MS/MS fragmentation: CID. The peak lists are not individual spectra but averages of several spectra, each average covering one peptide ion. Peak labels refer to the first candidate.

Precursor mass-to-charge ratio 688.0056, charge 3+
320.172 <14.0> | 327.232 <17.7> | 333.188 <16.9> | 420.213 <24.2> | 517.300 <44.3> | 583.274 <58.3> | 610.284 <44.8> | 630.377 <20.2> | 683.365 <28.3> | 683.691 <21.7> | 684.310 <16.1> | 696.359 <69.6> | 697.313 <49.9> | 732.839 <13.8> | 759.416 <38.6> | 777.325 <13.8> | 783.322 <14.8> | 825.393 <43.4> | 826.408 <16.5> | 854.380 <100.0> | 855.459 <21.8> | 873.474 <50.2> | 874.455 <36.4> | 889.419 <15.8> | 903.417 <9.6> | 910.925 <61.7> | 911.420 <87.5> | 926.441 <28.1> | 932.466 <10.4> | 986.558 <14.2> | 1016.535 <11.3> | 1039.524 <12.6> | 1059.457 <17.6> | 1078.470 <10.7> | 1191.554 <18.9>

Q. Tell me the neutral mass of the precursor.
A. Evaluating 3 × (m/z − 1.00728) gives 2060.995 Da.

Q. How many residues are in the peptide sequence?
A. 19 residues long.

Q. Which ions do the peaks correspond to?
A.
333.188: y3
420.213: y4
583.274: y5
610.284: b12-18^2
696.359: y6
697.313: y12^2
732.839: y13^2
825.393: y7
826.408: y7 13C
854.380: y15^2
910.925: y16^2
911.420: y16^2 13C
926.441: y8
1039.524: y9

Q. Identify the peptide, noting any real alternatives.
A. AGLINEAHGC[Carbamidomethyl]LTELYSTGR (0.99)